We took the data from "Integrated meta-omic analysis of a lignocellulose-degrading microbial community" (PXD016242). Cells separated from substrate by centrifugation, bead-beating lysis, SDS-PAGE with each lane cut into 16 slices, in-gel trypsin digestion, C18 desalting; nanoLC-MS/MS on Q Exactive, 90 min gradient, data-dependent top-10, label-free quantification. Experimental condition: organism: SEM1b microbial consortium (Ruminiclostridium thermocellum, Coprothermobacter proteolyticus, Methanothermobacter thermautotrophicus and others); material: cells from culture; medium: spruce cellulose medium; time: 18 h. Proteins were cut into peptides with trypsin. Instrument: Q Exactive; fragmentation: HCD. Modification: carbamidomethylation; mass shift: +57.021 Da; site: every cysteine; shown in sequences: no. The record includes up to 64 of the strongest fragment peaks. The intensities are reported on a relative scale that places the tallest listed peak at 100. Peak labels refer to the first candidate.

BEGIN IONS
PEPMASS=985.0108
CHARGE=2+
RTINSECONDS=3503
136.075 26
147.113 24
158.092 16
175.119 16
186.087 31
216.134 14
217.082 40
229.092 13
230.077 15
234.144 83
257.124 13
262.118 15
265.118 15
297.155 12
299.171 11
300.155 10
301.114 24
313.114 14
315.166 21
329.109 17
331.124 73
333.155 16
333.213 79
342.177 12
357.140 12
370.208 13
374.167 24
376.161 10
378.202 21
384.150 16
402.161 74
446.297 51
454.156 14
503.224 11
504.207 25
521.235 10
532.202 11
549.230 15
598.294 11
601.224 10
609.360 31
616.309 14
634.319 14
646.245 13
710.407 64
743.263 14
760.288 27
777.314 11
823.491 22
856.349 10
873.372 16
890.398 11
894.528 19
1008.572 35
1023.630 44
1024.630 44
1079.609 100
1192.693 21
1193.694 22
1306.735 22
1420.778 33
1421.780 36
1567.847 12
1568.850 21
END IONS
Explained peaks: 136.075 [imm Y], 147.113 [y1], 158.092 [int NA-CO], 186.087 [int NA], 216.134 [y2-H2O], 217.082 [b2], 229.092 [int NN], 230.077 [int DN], 234.144 [y2], 257.124 [int ANA], 262.118 [int FN], 265.118 [int TY], 299.171 [int NIA], 301.114 [int DNA], 313.114 [b3-H2O], 331.124 [b3], 333.155 [int NAF], 333.213 [y3], 342.177 [int NNI], 370.208 [int IANA], 374.167 [a4], 376.161 [int FNN], 378.202 [int ITY], 384.150 [b4-H2O], 402.161 [b4], 446.297 [y4], 521.235 [a5], 532.202 [b5-NH3], 549.230 [b5], 609.360 [y5], 646.245 [b6-NH3], 710.407 [y6], 760.288 [b7-NH3], 777.314 [b7], 823.491 [y7], 873.372 [b8-NH3], 890.398 [b8], 894.528 [y8], 1008.572 [y9], 1079.609 [y10], 1192.693 [y11], 1193.694 [y11 iso1], 1306.735 [y12], 1420.778 [y13], 1421.780 [y13 iso1], 1567.847 [y14], 1568.850 [y14 iso1]
Candidates:
1) TDNAFNNIANAITYIVSK	90%
Modified residues: none | Calculated monoisotopic mass: 1967.9953 Da | Precursor error: +6.0 ppm | Intensity explained: 81% | Cleavages seen: 16 of 17 | Taxon: Acetivibrio thermocellus | Observed mass: 1968.007 Da | Stretches of unproven order: T1-D2